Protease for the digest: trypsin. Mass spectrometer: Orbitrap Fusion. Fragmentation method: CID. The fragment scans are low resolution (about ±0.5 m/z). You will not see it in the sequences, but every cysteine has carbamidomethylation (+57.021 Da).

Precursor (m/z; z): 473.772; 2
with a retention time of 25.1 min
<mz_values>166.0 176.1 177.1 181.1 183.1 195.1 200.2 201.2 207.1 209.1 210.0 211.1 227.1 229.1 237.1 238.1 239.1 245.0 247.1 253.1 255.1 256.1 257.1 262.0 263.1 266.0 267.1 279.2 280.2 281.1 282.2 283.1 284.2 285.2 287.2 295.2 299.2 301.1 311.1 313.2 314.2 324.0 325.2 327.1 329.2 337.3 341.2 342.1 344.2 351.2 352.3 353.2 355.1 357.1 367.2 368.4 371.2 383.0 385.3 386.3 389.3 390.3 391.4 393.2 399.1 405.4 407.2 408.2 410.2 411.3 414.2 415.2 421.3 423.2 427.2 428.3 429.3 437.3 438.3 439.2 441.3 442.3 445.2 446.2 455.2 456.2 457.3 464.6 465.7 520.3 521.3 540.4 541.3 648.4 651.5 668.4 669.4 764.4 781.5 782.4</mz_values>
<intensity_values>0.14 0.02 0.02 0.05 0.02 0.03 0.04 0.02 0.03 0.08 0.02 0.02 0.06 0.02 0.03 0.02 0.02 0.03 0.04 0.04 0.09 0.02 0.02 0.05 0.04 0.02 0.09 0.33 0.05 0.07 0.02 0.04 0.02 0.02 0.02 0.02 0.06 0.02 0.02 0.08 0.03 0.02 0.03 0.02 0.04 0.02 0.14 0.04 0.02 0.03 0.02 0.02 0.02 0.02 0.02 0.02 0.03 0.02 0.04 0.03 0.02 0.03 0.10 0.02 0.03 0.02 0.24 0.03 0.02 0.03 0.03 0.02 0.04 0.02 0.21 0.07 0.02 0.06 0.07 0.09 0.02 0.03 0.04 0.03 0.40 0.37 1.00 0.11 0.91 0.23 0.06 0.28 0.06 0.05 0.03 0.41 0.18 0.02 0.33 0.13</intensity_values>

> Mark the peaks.
166.0 [y1], 183.1 [b2-NH3], 200.2 [b2], 279.2 [y2], 281.1 [b3-H2O], 299.2 [b3], 407.2 [y3], 408.2 [y3 iso1], 410.2 [b4-NH3], 427.2 [b4], 428.3 [b4 iso1], 464.6 [p-H2O++], 465.7 [p-NH3++], 520.3 [y4], 521.3 [y4 iso1], 540.4 [b5], 541.3 [b5 iso1], 648.4 [y5], 651.5 [b6-NH3], 668.4 [b6], 669.4 [b6 iso1], 781.5 [b7], 782.4 [b7 iso1]

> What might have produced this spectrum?
AQVQLQLF
Reliability: 99%

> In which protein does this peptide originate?
Structural maintenance of chromosomes protein 1A (SMC1A, Q14683), residues 219 to 226.